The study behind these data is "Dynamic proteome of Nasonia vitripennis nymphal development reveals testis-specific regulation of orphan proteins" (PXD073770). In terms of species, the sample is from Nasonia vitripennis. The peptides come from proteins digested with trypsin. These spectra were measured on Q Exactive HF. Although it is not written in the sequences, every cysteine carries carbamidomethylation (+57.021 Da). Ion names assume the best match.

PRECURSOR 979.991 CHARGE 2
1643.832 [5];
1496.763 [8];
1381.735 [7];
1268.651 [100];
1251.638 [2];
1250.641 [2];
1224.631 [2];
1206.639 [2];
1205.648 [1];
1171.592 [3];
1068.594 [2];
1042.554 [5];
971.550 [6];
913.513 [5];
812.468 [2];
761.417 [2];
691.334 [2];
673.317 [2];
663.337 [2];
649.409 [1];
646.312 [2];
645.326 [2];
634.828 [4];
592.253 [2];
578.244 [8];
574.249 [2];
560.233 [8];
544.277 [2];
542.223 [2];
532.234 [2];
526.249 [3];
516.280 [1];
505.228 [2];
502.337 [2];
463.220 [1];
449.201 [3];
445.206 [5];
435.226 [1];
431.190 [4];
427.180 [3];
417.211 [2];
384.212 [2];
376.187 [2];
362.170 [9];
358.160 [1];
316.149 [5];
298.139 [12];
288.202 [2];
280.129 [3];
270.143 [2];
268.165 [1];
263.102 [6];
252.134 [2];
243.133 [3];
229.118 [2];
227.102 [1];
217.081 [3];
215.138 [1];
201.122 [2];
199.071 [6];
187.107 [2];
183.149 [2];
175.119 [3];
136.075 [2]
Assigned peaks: 175.119 y(1); 288.202 y(2); 502.337 y(4); 649.409 y(5); 812.468 y(6); 913.513 y(7); 1042.554 y(8); 1171.592 y(9); 1268.651 y(10); 634.828 y(10)(2+); 1381.735 y(11); 1496.763 y(12); 1643.832 y(13); 217.081 b(2); 316.149 b(3); 463.220 b(4); 578.244 b(5); 691.334 b(6); 1250.641 y(10)-H2O; 1251.638 y(10)-NH3; 199.071 b(2)-H2O; 298.139 b(3)-H2O; 445.206 b(4)-H2O; 560.233 b(5)-H2O; 673.317 b(6)-H2O; 435.226 a(4); 663.337 a(6); 187.107 internal-SV; 215.138 internal-TI; 227.102 internal-PE; 263.102 internal-FD; 362.170 internal-VFD; 376.187 internal-FDI; 449.201 internal-SVFD; 136.075 Y immonium
Interpretation: ESVFDIPEETYFTILR
Match probability: 0.99
Calculated mass: 1957.9673 Da
Intensity explained: 79%
Backbone bonds with an ion: 13 of 15
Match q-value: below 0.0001
Residues whose order the peaks leave open: E1-S2, T13-I14
Probably mixed in: DLKLEQEVLPLGFTFSFPLSQQGLTK [z=3] - 229.118 b(2); 761.417 y(7); 971.550 y(9); 1068.594 b(9); 1205.648 y(11)